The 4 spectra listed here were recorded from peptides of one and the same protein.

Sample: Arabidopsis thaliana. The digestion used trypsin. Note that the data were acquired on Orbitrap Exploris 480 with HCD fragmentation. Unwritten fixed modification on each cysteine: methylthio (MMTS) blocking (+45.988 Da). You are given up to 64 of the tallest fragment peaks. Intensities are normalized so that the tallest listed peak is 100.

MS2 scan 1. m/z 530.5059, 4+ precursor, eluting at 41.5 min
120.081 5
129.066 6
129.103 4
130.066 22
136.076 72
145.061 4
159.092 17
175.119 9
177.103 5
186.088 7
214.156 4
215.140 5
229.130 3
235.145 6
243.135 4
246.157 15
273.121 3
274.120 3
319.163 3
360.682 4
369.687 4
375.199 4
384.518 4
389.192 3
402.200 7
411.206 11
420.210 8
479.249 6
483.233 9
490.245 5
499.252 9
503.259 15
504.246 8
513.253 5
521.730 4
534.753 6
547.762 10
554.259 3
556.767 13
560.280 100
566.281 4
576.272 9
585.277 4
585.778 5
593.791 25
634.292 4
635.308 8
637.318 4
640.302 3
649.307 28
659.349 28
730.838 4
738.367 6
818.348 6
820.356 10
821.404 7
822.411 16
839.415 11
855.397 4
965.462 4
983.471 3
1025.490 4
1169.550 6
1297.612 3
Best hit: RNAHSATTWSGQYVGGAEAR - very high
Peak identities:
129.066,int(GA)
136.076,Y immonium
145.061,int(SG)
159.092,W immonium
175.119,y1
186.088,int(NA)
229.130,y2-NH3
246.157,y2
273.121,int(SGQ)
274.120,int(WS)
319.163,b6^2+
360.682,b7-H2O^2+
369.687,b7^2+
375.199,y3
411.206,b8-H2O^2+
420.210,b8^2+
479.249,b4
503.259,y5
504.246,y10^2+
513.253,b9^2+
547.762,y11^2+
556.767,b10^2+
560.280,y6
566.281,b5
576.272,b11-H2O^2+
585.277,b11^2+
585.778,b11^2+ M+1
637.318,b6
640.302,b12-H2O^2+
649.307,b12^2+
659.349,y7
730.838,b13^2+
738.367,b7
821.404,b8-H2O
822.411,y8
839.415,b8
1025.490,b9
1169.550,b11
1297.612,b12

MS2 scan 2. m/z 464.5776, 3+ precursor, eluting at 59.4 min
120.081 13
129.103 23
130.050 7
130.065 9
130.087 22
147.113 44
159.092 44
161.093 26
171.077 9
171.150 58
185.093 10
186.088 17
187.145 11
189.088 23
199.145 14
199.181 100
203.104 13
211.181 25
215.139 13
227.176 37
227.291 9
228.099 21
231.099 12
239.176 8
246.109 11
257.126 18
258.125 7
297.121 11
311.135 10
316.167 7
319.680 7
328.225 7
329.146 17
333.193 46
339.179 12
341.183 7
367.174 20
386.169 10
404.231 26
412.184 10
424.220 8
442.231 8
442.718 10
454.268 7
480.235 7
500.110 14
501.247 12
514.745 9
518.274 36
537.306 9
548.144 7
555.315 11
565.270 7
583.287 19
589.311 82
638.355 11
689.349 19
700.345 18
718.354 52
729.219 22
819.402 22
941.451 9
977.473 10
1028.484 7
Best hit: LLTSGTTEANAWK - very high
Peak identities:
129.103,y1-H2O
130.087,y1-NH3
147.113,y1
159.092,W immonium
161.093,int(TS-CO)
171.077,int(TS-H2O)
185.093,int(TT-H2O)
186.088,int(AN)
187.145,int(LT-CO)
189.088,int(TS)
199.181,a2
203.104,int(TT)
215.139,int(LT)
227.176,b2
228.099,int(TSG-H2O)
231.099,int(TE)
246.109,int(TSG)
257.126,int(ANA)
258.125,int(AW)
316.167,y2-NH3
328.225,b3
333.193,y2
386.169,int(EANA)
404.231,y3
454.268,b5-H2O
480.235,y9-H2O^2+
501.247,y4-NH3
518.274,y4
555.315,b6-H2O
589.311,y5
700.345,y6-H2O
718.354,y6
819.402,y7
977.473,y9

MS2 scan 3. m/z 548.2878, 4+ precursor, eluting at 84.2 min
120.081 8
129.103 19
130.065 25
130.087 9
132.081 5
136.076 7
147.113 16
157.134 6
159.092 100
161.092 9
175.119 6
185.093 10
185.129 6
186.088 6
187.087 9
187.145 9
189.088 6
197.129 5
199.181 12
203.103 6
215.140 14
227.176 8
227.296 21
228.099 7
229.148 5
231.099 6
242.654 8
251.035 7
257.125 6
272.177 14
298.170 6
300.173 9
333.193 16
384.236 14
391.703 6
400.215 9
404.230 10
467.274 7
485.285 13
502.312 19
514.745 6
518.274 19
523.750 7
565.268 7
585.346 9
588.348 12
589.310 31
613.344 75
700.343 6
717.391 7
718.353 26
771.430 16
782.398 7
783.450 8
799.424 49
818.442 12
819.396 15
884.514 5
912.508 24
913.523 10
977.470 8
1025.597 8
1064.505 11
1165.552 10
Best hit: RINTQWLLTSGTTEANAWK - very high
Peak identities:
129.103,y1-H2O
130.087,y1-NH3
147.113,y1
159.092,W immonium
161.092,int(TS-CO)
185.093,int(TT-H2O)
186.088,int(AN)
187.145,int(LT-CO)
189.088,int(TS)
197.129,int(LT-H2O)
199.181,int(LL-CO)
203.103,int(TT)
215.140,int(LT)
227.176,int(LL)
231.099,int(TE)
257.125,int(ANA)
272.177,int(WL-CO)
298.170,b5-H2O^2+
300.173,int(WL)
333.193,y2
384.236,b3
391.703,b6-NH3^2+
400.215,b6^2+
404.230,y3
467.274,b4-H2O
485.285,b4
518.274,y4
523.750,y10-H2O^2+
585.346,a5
589.310,y5
613.344,b5
700.343,y6-H2O
718.353,y6
771.430,a6
782.398,b6-NH3
799.424,b6
819.396,y7
884.514,a7
912.508,b7
977.470,y9
1025.597,b8
1064.505,y10
1165.552,y11

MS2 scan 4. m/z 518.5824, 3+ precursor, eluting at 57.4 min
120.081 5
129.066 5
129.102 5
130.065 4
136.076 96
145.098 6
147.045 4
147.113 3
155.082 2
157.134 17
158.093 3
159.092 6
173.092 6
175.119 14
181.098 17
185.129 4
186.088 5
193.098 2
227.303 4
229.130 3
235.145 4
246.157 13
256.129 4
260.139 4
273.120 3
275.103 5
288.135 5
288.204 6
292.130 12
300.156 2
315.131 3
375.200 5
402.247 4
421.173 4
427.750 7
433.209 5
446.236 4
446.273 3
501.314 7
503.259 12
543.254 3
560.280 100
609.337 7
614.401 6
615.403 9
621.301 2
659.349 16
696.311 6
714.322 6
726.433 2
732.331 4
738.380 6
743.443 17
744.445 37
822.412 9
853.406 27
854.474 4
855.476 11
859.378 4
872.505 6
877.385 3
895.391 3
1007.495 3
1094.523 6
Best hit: ATTWSGQYVGGAEAR - very high
Peak identities:
129.066,int(GA)
136.076,Y immonium
145.098,a2
155.082,b2-H2O
158.093,y1-NH3
159.092,W immonium
173.092,b2
175.119,y1
186.088,int(GQ)
229.130,y2-NH3
246.157,y2
256.129,b3-H2O
260.139,int(TW-CO)
273.120,int(SGQ)
288.135,int(TW)
292.130,int(QY)
315.131,int(GGAE)
375.200,y3
446.236,y4
503.259,y5
543.254,y6-NH3
560.280,y6
659.349,y7
714.322,b7-H2O
732.331,b7
822.412,y8
877.385,b8-H2O
895.391,b8
1007.495,y10
1094.523,y11

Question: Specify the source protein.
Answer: Streptavidin (P22629, Streptomyces avidinii).

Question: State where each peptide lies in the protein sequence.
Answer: RNAHSATTWSGQYVGGAEAR (108-127), ATTWSGQYVGGAEAR (113-127), RINTQWLLTSGTTEANAWK (127-145), LLTSGTTEANAWK (133-145).

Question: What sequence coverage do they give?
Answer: Of the 183 residues in the protein, the peptides cover 38, or 21%.